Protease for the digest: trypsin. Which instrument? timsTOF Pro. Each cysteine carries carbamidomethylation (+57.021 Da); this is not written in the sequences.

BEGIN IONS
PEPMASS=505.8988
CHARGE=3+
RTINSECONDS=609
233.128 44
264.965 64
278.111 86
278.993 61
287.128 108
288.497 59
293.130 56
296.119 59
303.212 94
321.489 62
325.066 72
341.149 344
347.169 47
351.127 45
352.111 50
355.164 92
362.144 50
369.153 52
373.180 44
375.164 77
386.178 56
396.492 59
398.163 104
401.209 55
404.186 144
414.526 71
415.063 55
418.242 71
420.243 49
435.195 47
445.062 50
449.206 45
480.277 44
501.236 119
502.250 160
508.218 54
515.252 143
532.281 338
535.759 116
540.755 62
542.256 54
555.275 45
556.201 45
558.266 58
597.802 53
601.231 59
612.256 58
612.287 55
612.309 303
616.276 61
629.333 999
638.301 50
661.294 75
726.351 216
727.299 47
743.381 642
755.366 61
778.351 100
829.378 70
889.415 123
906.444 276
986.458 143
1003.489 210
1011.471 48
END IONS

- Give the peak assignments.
  y2 303.212, y3 418.242, y4 532.281, y5 629.333, y6 743.381, y7 906.444, y8 1003.489, y8^2+ 502.250, y3-NH3 401.209, y4-NH3 515.252, y5-NH3 612.309, y6-NH3 726.351, y7-NH3 889.415, y8-NH3 986.458, int YN 278.111, int PYN 375.164, int NDR 386.178, int GPDQ 398.163

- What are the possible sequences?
  #1 DGPDQPYNPNDRK	very strong, 99%